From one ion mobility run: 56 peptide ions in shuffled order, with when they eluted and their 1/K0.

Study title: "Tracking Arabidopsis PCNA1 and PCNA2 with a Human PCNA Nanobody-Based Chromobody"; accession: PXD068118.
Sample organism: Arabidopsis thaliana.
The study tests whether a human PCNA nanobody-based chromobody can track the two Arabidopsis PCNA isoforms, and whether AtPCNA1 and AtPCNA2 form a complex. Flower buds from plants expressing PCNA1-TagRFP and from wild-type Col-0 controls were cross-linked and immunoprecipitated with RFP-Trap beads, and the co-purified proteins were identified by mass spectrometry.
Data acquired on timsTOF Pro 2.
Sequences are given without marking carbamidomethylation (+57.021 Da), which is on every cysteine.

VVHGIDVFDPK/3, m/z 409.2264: 38.5 min, 1/K0 0.784
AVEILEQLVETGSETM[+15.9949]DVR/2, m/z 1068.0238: 70.6 min, 1/K0 1.168
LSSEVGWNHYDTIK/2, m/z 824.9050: 33.2 min, 1/K0 1.054
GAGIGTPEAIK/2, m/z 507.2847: 22.5 min, 1/K0 0.828
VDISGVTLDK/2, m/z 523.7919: 34.7 min, 1/K0 0.838
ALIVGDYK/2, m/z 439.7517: 29.1 min, 1/K0 0.789
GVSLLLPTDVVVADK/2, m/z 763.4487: 69.7 min, 1/K0 1.035
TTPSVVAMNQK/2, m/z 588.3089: 19.8 min, 1/K0 0.880
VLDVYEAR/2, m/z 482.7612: 25.0 min, 1/K0 0.833
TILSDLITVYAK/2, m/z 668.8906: 75.1 min, 1/K0 0.986
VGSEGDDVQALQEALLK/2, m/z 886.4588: 63.2 min, 1/K0 1.088
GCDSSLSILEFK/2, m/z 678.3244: 59.8 min, 1/K0 0.949
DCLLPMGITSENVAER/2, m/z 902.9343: 58.7 min, 1/K0 1.089
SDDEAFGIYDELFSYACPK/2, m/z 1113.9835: 76.3 min, 1/K0 1.209
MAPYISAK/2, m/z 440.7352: 20.9 min, 1/K0 0.822
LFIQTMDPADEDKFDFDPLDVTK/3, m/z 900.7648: 74.2 min, 1/K0 0.978
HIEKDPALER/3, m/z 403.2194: 12.2 min, 1/K0 0.761
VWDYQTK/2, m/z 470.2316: 18.9 min, 1/K0 0.807
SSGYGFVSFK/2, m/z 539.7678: 42.6 min, 1/K0 0.849
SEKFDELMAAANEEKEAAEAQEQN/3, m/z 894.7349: 46.4 min, 1/K0 0.973
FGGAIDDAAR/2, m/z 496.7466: 18.8 min, 1/K0 0.809
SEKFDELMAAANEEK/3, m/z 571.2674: 37.4 min, 1/K0 0.869
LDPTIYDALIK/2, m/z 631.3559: 63.4 min, 1/K0 0.911
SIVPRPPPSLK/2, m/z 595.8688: 28.6 min, 1/K0 0.898
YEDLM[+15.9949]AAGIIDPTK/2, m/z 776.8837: 45.4 min, 1/K0 1.019
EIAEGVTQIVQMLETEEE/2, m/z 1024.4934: 78.7 min, 1/K0 1.137
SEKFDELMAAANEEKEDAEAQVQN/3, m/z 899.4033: 48.9 min, 1/K0 0.955
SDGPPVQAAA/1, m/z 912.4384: 17.4 min, 1/K0 1.225
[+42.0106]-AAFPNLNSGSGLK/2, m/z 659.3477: 53.8 min, 1/K0 0.936
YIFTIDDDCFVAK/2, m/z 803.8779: 64.0 min, 1/K0 1.034
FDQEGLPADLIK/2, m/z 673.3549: 53.6 min, 1/K0 0.927
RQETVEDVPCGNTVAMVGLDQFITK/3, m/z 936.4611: 67.2 min, 1/K0 0.999
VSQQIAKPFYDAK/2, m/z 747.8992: 25.4 min, 1/K0 1.069
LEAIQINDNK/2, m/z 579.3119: 25.8 min, 1/K0 0.876
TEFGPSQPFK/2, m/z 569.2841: 30.1 min, 1/K0 0.857
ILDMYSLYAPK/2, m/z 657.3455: 58.8 min, 1/K0 0.968
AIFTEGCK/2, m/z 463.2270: 19.8 min, 1/K0 0.792
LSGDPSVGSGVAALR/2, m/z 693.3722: 34.0 min, 1/K0 0.947
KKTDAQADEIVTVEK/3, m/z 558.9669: 16.6 min, 1/K0 0.780
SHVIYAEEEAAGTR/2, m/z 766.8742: 16.1 min, 1/K0 0.979
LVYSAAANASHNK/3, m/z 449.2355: 13.4 min, 1/K0 0.807
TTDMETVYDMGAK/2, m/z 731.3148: 33.5 min, 1/K0 0.974
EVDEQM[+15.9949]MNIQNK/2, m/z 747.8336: 15.9 min, 1/K0 0.971
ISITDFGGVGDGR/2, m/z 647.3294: 48.4 min, 1/K0 0.922
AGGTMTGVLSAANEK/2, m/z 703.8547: 30.4 min, 1/K0 0.966
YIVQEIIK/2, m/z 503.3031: 44.7 min, 1/K0 0.865
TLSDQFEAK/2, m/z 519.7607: 20.4 min, 1/K0 0.841
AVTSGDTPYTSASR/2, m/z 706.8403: 14.6 min, 1/K0 0.955
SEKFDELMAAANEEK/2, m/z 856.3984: 37.4 min, 1/K0 1.051
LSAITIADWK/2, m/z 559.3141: 55.4 min, 1/K0 0.869
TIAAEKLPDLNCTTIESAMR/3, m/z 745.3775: 56.4 min, 1/K0 0.909
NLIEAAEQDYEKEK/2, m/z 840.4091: 40.8 min, 1/K0 1.117
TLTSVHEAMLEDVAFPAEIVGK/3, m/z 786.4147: 69.9 min, 1/K0 0.937
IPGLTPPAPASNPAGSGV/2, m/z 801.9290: 51.6 min, 1/K0 1.023
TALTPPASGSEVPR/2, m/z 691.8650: 24.9 min, 1/K0 0.967
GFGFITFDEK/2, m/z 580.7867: 63.9 min, 1/K0 0.874